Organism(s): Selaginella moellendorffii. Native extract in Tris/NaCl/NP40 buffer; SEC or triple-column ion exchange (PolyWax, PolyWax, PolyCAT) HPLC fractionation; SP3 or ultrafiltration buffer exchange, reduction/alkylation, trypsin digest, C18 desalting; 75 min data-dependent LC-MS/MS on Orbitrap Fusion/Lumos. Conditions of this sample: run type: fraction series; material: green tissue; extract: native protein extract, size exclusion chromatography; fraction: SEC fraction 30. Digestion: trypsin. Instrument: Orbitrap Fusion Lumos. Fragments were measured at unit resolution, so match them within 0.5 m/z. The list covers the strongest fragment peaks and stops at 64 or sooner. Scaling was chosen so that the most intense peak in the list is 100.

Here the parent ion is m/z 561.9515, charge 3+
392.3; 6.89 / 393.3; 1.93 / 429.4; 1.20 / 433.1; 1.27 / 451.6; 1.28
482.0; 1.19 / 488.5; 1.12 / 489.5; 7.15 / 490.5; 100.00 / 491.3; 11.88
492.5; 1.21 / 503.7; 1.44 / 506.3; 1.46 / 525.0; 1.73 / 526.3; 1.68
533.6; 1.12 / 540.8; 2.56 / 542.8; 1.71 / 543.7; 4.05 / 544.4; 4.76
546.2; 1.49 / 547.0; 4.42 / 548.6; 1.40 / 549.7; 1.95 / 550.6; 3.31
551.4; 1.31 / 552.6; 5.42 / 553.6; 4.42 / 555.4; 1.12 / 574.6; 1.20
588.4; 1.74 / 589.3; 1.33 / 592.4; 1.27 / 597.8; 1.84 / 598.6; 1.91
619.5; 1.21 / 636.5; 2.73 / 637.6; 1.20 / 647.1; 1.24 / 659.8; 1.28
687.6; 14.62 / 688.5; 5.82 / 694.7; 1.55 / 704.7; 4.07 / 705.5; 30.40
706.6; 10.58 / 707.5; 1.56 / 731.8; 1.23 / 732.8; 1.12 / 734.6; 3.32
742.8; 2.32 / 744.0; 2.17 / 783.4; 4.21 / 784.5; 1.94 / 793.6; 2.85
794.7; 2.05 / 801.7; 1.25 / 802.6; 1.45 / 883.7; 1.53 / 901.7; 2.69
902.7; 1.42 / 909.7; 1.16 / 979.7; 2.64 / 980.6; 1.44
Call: YLDVTIPVFM[Oxidation]GADAR
Assignment confidence: near certain, 99%
Formula: C76H118N18O23S | Monoisotopic mass: 1682.8338 Da | Explained intensity: 65% | Backbone bonds with an ion: 6 of 14 | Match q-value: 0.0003
Peak assignments:
489.5	y5
636.5	y6
783.4	y7
979.7	y9
490.5	y9^2
547.0	y10^2
704.7	y13^2
705.5	b6
901.7	b8
687.6	b6-18
637.6	y6+i
688.5	b6-18+i
706.6	b6+i
784.5	y7+i
902.7	b8+i
980.6	y9+i